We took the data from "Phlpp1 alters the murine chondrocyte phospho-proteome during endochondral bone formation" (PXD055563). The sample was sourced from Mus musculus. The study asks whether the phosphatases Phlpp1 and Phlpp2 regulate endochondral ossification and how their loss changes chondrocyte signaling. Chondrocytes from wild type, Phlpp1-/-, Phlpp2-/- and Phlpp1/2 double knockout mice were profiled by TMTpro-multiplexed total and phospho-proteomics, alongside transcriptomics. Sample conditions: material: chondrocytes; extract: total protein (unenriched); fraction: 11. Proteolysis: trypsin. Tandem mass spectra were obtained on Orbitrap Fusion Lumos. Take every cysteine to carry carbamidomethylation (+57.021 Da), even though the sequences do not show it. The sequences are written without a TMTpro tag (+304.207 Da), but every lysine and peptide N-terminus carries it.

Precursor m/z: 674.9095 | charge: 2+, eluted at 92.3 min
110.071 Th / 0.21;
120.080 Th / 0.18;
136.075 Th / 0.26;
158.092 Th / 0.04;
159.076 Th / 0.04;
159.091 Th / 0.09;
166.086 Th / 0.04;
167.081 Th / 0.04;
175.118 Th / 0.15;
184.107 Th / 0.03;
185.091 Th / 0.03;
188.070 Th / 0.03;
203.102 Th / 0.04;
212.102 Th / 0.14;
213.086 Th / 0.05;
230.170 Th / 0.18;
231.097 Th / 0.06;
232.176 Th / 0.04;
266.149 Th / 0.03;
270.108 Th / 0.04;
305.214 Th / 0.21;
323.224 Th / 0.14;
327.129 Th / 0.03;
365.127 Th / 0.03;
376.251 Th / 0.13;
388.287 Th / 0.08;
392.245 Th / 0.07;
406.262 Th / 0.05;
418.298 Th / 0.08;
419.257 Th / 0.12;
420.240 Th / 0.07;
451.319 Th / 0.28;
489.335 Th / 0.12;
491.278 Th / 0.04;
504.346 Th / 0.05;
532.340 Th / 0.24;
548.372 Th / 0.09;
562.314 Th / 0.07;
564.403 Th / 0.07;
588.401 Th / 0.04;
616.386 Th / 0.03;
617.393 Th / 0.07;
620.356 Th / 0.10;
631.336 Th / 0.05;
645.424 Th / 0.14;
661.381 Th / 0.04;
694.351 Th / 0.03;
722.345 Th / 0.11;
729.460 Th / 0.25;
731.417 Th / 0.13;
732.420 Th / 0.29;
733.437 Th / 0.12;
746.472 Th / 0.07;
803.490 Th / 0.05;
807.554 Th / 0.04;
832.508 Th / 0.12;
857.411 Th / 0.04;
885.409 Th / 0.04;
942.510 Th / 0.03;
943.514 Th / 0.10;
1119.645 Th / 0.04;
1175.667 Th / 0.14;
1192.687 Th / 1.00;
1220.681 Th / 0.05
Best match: SIDLVLAASR
How sure: fairly high, 90%
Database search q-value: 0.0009
From protein: Neuroblastoma amplified sequence (Nbas, E9Q411)
Organism: Mus musculus
Marked peaks: 729.460 [y7], 305.214 [whole tag], 175.118 [y1], 733.437 [b4], 832.508 [b5], 620.356 [b3], 392.245 [b1], 158.092 [y1-NH3]